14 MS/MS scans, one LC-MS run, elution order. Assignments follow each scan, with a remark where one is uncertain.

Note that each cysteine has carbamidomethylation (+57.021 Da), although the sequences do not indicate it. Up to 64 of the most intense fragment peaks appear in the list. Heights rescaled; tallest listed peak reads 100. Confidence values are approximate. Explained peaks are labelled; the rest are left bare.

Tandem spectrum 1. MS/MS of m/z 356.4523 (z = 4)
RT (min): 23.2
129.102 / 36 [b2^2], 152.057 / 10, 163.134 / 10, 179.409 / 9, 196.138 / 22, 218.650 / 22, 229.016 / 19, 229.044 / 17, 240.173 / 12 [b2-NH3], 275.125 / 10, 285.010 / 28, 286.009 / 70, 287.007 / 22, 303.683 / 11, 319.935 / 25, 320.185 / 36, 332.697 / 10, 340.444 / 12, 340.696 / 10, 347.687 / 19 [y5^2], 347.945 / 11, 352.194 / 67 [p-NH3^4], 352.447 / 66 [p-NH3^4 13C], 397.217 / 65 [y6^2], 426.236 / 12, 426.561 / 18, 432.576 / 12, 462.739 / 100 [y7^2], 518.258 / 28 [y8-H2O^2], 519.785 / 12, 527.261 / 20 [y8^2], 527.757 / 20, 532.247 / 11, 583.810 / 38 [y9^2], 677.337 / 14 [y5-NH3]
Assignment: KKIEMVRAYRE
Assignment confidence: 98%
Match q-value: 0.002
Protein: 14-3-3 protein gamma (YWHAG, P61981)
Position in protein: 77-87
Taxon: Homo sapiens
Stretches of unproven order: R7-E11

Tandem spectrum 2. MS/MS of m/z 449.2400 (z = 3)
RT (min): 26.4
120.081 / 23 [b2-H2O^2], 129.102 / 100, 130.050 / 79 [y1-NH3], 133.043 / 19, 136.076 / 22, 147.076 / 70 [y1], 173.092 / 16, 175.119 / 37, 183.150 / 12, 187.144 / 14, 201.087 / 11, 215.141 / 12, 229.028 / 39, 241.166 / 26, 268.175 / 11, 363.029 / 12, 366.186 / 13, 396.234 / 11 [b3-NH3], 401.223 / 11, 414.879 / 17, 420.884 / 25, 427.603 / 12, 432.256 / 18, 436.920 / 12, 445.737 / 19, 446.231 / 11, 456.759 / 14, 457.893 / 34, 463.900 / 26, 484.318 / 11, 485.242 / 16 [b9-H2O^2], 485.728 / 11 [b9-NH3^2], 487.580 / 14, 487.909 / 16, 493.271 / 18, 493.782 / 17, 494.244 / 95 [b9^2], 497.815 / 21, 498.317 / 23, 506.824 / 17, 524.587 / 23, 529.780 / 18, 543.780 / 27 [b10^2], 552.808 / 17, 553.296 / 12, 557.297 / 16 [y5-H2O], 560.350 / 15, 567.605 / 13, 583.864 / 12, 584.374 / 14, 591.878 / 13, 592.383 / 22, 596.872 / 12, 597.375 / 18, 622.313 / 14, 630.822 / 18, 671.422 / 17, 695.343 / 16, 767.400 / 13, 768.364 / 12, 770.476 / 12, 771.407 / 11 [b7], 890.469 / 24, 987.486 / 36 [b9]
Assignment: KQRESAATDVLQ
Assignment confidence: 90%
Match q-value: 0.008
Protein: DnaJ homolog subfamily C member 11 (DNAJC11, Q9NVH1)
Position in protein: 422-433
Taxon: Homo sapiens
Stretches of unproven order: K1-A7, T8-D9

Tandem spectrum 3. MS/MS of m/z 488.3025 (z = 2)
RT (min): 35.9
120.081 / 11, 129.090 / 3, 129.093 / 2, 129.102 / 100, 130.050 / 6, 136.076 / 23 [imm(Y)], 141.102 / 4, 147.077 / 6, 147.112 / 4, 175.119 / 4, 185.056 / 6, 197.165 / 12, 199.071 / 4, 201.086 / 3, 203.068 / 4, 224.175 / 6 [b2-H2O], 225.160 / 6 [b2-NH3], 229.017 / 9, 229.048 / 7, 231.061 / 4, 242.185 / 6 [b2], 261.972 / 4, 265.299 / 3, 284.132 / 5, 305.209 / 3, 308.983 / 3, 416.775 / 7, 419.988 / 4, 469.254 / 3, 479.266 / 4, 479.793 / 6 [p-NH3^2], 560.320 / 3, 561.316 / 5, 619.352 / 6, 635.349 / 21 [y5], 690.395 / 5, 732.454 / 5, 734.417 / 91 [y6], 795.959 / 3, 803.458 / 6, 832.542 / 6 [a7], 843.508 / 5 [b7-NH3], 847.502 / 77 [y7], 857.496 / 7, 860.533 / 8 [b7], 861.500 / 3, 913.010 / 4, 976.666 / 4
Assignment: KLVVRYTP
Assignment confidence: 90%
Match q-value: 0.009
Stretches of unproven order: V4-T7

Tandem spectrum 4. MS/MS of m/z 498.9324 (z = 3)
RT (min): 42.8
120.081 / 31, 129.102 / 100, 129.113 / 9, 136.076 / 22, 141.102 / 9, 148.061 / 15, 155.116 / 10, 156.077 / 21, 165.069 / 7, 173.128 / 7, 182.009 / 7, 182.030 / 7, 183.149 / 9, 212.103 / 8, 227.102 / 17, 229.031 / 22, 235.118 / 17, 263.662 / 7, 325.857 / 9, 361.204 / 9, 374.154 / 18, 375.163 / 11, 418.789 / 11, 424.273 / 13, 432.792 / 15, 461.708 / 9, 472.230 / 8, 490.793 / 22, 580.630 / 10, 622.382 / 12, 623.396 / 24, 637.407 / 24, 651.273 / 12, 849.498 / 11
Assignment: no reliable match

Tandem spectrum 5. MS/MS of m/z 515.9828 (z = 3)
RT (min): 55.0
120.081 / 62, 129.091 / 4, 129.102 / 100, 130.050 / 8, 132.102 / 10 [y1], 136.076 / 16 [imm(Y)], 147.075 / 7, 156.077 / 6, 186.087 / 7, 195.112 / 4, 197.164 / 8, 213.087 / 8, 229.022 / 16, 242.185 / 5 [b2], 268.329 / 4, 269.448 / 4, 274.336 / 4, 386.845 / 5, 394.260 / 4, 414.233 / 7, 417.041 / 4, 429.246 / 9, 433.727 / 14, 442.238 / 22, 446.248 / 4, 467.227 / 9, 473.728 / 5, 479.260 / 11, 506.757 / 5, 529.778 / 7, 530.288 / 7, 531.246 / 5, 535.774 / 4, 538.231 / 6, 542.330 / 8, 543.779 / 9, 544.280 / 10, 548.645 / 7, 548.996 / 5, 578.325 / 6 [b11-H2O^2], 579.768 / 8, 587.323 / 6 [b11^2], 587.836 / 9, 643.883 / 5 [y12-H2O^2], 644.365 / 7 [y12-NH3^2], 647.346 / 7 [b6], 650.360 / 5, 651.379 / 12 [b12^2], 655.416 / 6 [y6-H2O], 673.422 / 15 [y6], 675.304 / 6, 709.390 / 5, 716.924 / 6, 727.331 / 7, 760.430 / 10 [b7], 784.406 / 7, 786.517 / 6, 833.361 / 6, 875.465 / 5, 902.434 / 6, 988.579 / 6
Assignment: KIGQGYLIKDGKLI
Assignment confidence: 90%
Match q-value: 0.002
Protein: Large ribosomal subunit protein uL3 (RPL3, P39023)
Position in protein: 286-299
Taxon: Homo sapiens
Stretches of unproven order: K1-I2, G3-Y6, K9-G11

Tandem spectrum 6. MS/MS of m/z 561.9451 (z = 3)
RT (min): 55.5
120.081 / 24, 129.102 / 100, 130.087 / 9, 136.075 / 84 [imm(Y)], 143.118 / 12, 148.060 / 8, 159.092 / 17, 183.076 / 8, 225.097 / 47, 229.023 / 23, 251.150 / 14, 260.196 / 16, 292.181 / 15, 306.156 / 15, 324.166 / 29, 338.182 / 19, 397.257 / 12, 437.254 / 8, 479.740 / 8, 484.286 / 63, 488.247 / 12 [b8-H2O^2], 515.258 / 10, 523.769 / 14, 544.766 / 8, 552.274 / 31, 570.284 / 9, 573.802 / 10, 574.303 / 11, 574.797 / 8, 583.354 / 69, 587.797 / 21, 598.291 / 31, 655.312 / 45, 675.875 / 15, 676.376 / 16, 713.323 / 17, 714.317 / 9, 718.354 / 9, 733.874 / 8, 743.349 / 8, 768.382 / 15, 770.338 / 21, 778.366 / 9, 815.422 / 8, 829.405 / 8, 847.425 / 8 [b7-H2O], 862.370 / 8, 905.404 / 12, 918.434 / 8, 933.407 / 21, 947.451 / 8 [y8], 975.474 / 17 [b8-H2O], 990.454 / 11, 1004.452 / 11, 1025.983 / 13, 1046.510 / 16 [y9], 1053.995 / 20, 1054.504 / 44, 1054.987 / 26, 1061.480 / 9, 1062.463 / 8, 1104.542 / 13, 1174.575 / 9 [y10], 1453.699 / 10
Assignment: KMSYQVQQAINTCL
Assignment confidence: 55%

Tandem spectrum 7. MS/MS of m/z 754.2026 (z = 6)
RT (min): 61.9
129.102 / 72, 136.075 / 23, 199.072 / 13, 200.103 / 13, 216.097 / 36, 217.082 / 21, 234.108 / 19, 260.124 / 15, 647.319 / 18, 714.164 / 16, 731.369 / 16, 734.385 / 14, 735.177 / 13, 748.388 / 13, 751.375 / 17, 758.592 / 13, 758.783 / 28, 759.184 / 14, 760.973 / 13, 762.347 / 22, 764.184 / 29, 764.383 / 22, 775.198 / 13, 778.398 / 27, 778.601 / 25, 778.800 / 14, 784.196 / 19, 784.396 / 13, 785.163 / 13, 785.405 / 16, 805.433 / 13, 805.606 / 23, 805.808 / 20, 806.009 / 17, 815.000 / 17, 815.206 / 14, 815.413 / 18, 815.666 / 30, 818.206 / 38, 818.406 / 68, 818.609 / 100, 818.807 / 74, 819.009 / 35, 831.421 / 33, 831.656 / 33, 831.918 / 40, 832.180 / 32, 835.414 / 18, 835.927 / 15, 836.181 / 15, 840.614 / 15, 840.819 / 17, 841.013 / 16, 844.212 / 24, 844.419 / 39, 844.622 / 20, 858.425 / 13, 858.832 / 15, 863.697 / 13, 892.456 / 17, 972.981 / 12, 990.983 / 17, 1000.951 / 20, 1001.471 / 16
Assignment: unidentified

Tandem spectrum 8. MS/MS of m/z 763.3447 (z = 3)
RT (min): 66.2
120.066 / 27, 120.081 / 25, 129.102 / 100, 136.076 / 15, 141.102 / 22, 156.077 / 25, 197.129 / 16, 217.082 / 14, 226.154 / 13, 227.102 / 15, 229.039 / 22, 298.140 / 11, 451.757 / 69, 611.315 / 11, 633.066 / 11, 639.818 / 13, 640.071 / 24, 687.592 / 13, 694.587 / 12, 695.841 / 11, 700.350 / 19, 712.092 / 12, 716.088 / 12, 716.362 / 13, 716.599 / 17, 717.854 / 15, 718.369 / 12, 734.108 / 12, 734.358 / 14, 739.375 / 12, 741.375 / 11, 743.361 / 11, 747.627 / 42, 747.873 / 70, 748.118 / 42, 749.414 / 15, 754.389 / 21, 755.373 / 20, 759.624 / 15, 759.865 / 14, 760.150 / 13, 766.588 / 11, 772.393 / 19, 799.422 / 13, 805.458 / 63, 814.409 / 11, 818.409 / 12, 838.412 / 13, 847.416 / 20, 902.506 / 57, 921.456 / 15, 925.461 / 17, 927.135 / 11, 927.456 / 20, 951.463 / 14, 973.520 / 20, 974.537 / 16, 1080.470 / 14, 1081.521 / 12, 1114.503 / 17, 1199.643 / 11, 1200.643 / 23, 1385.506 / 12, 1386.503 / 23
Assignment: none found

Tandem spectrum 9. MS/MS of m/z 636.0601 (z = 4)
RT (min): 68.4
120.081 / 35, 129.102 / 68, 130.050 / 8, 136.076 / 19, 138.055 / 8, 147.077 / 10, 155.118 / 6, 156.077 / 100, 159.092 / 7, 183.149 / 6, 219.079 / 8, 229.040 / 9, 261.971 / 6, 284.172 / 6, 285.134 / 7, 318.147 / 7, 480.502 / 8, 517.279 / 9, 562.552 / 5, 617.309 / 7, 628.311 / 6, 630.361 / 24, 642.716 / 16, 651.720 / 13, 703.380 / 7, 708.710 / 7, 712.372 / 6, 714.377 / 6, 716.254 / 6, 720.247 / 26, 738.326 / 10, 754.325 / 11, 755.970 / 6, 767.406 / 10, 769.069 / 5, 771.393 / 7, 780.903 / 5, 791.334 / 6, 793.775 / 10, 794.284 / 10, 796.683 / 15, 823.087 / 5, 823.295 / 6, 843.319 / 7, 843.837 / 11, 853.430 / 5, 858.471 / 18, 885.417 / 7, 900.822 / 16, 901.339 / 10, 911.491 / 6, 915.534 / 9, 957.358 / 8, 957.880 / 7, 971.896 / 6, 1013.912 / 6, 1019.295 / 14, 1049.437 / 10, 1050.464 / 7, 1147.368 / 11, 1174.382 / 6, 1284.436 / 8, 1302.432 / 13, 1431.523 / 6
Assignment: none found

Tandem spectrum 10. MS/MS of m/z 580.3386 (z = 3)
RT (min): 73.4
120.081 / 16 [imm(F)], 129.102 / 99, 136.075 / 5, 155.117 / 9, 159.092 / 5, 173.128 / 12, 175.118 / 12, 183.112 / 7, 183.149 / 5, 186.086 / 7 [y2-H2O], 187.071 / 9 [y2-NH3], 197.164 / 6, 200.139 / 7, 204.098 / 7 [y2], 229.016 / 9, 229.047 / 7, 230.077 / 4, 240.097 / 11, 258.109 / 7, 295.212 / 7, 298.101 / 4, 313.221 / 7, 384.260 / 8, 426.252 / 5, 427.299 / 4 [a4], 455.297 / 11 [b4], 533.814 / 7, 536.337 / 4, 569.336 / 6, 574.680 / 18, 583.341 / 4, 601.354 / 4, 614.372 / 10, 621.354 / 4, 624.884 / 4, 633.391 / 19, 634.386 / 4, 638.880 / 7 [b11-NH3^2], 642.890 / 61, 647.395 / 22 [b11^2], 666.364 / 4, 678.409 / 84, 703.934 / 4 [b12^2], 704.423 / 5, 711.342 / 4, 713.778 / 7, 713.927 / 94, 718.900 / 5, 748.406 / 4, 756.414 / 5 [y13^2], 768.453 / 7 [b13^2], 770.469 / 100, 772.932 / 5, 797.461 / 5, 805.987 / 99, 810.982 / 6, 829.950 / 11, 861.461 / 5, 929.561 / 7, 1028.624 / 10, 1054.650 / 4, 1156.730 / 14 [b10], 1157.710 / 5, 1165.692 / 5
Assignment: KVNLARLTLFHIEQG
Assignment confidence: 90%
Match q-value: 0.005
Protein: Isoaspartyl peptidase/L-asparaginase (ASRGL1, Q7L266)
Position in protein: 227-241
Taxon: Homo sapiens
Stretches of unproven order: K1-V2, N3-L4, A5-F10, Q14-G15

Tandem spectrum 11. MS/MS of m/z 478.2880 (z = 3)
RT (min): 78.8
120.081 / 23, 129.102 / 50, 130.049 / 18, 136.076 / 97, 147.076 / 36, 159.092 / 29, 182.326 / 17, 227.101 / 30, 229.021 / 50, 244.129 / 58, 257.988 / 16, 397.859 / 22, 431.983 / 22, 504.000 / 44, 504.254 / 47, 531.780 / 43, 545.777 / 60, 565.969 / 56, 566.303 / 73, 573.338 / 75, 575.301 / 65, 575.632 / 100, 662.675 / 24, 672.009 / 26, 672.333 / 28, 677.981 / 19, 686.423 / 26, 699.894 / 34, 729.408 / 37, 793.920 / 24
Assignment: unknown

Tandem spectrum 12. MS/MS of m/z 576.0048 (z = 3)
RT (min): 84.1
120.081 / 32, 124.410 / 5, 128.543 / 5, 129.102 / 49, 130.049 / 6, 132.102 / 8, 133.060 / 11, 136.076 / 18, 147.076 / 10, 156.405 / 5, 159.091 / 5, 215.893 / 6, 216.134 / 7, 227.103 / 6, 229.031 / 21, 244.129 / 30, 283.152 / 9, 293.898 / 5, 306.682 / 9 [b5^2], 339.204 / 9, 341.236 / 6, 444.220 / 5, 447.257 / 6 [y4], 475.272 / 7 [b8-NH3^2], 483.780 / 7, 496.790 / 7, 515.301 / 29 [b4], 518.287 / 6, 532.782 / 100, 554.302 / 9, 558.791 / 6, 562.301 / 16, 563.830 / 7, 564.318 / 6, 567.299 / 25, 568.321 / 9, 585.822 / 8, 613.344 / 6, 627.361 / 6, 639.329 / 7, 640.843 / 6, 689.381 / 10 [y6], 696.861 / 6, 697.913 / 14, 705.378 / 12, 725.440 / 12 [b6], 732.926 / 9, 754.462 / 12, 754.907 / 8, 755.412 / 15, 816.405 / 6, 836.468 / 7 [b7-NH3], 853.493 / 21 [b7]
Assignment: KCLLPLQLALESKNV
Assignment confidence: 90%
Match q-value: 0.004
Protein: Brefeldin A-inhibited guanine nucleotide-exchange protein 3 (ARFGEF3, Q5TH69)
Position in protein: 48-62
Taxon: Homo sapiens
Stretches of unproven order: K1-L4, L8-A9, L10-E11, S12-V15

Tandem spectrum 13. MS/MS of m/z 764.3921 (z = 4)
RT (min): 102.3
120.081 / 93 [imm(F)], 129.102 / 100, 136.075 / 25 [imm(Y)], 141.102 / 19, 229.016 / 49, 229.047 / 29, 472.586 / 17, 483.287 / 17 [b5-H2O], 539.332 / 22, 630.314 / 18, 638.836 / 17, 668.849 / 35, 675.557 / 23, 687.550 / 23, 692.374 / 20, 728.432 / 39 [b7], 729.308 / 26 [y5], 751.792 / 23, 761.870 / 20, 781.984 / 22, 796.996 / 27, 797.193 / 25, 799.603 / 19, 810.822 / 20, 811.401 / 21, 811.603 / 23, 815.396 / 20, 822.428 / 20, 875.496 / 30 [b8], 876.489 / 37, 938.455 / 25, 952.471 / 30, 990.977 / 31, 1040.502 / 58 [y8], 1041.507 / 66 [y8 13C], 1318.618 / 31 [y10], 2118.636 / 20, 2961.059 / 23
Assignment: KSALTVQFVTGSFIEKYDPTIEDFYR
Assignment confidence: 60%

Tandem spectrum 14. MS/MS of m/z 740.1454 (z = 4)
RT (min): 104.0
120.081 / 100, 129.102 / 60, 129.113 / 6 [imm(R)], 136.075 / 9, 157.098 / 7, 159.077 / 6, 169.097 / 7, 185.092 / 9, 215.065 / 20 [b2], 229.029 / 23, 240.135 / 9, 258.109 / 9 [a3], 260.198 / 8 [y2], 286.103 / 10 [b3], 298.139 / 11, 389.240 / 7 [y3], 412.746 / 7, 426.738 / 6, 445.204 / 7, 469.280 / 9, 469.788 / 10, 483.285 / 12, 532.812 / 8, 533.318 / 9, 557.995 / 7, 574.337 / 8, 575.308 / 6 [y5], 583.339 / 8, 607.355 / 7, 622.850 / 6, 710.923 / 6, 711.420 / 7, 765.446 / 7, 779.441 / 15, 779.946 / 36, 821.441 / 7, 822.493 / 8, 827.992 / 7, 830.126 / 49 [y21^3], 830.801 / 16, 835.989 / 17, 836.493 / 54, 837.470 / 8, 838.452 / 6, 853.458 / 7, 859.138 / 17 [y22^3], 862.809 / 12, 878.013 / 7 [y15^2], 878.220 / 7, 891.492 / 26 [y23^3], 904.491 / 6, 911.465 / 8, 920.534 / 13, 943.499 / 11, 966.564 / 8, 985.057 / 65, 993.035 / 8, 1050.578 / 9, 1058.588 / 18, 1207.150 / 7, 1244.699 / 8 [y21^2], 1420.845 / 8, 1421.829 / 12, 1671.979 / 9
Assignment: (+42.01)-GDAPSPEEKLHLITRNLQEVLGEEKL
Assignment confidence: 90%
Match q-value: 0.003
Protein: Tyrosine--tRNA ligase, cytoplasmic (YARS1, P54577)
Position in protein: 2-27
Taxon: Homo sapiens
Stretches of unproven order: G1-D2, P6-H11, L12-L21, G22-E23, K25-L26

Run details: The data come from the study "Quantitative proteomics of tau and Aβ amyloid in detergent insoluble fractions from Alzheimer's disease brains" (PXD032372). Species: Homo sapiens. The sample: material: frontal cortex; clinical group: Alzheimer's disease. Enzyme used for proteolysis: Lys-N. Spectra from Orbitrap Eclipse, fragmentation method HCD.